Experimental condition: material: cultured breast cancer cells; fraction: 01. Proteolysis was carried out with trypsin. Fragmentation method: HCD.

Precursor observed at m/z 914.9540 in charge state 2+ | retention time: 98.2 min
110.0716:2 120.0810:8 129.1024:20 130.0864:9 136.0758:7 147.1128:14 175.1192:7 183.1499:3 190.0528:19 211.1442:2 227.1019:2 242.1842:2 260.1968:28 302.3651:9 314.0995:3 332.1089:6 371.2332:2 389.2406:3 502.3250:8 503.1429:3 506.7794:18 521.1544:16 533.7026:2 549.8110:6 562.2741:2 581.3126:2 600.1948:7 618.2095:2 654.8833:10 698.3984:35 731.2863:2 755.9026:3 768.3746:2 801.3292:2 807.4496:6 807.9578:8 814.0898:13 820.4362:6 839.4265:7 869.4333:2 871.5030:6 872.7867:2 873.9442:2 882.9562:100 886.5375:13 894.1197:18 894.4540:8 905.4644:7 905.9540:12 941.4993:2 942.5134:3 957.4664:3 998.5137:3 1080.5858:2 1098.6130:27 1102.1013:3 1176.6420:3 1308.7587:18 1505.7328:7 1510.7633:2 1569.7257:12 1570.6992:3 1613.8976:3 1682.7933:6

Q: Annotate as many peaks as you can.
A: 882.96 (p-CH4SO++) | 698.40 (y12++) | 260.20 (y2+) | 1098.61 (y9+) | 129.10 (y1-H2O+) | 190.05 (b1+) | 1308.76 (y11+) | 521.15 (b4+) | 147.11 (y1+) | 886.54 (y7+) | 905.95 (p-H2O++) | 1569.73 (b13+) | 654.88 (y11++) | 130.09 (y1-NH3+) | 502.33 (y4+) | 600.19 (b5-H2O+) | 820.44 (y14++) | 549.81 (y9++) | 332.11 (internal-EDS) | 1682.79 (b14+) | 503.14 (b4-H2O+) | 183.15 (internal-PL-CO) | 755.90 (y13++) | 389.24 (y3+) | 314.10 (internal-EDS-H2O) | 211.14 (internal-PL) | 731.29 (b6+) | 371.23 (y3-H2O+) | 618.21 (b5+) | 242.18 (y2-H2O+)

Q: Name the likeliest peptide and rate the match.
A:
1) [Acetyl]-M[Oxidation]EDSPLPDLRDIELK - confident

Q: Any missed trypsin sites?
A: 1 in total, after R10.

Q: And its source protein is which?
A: Leucine rich adaptor protein 1-like (LURAP1L, Q8IV03), residues 1 to 15.

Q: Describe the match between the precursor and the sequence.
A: The error is +0.6 ppm, given a calculated m/z of 914.9535.

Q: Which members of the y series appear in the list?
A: y1, y2, y3, y4, y7, y9, y11, y12, y13 and y14.